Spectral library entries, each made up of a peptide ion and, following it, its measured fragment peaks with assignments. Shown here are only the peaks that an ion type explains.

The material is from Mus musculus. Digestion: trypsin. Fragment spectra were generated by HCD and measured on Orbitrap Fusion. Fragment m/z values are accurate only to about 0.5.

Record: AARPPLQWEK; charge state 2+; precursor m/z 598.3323
129.17  57 "y1-H2O", 147.12  46 "y1", 159.12  56 "immonium W", 258.17  21 "y2-H2O", 276.18  24 "y2", 299.20  49 "b3"
462.30  29 "y3", 589.52  62 "parent-H2O++", 606.43  27 "b6", 607.43  11 "b6 isotope", 734.49  100 "b7", 735.48  43 "b7 isotope"
892.58  30 "a8", 897.52  36 "y7", 898.48  23 "y7 isotope", 920.53  45 "b8", 921.47  25 "b8 isotope", 1021.59  18 "a9"
1049.59  49 "b9", 1050.60  41 "b9 isotope"
ID confidence: 99%

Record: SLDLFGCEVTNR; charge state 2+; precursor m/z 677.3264
120.22  11 "immonium F", 173.06  48 "a2", 175.06  13 "y1", 201.13  40 "b2", 316.21  88 "b3", 373.18  4 "y3-NH3"
390.22  10 "y3", 401.21  10 "a4", 429.27  12 "b4", 463.38  9 "y8++", 489.27  11 "y4", 548.35  5 "a5"
558.34  5 "b5-H2O", 618.44  7 "y5", 721.36  14 "y6", 722.48  6 "y6 isotope", 761.33  7 "y7-NH3", 778.39  100 "y7"
779.38  36 "y7 isotope", 925.44  80 "y8", 926.41  44 "y8 isotope", 1020.52  4 "y9-H2O", 1038.54  17 "y9", 1039.52  11 "y9 isotope"
1136.56  4 "y10-NH3", 1153.51  31 "y10", 1154.52  26 "y10 isotope"
ID confidence: 99%

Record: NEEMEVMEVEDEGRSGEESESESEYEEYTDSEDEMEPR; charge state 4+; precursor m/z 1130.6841
136.08  36 "immonium Y", 244.09  19 "b2", 272.16  100 "y2", 373.13  25 "b3", 374.10  7 "b3 isotope", 401.22  42 "y3"
402.11  7 "y3 isotope", 532.37  13 "y4", 633.24  23 "b5", 661.29  9 "y5", 686.39  7 "y11++", 715.37  12 "b6-NH3"
732.29  25 "b6", 776.34  25 "y6", 863.29  13 "b7", 905.44  15 "y7", 992.44  43 "y8 or b8", 1069.44  13 "y17++"
1107.50  44 "y9", 1108.34  19 "y9 isotope", 1208.55  43 "y10", 1209.58  21 "y10 isotope", 1220.59  12 "b10", 1371.65  18 "y11"
1372.63  10 "y11 isotope"
ID confidence: 99%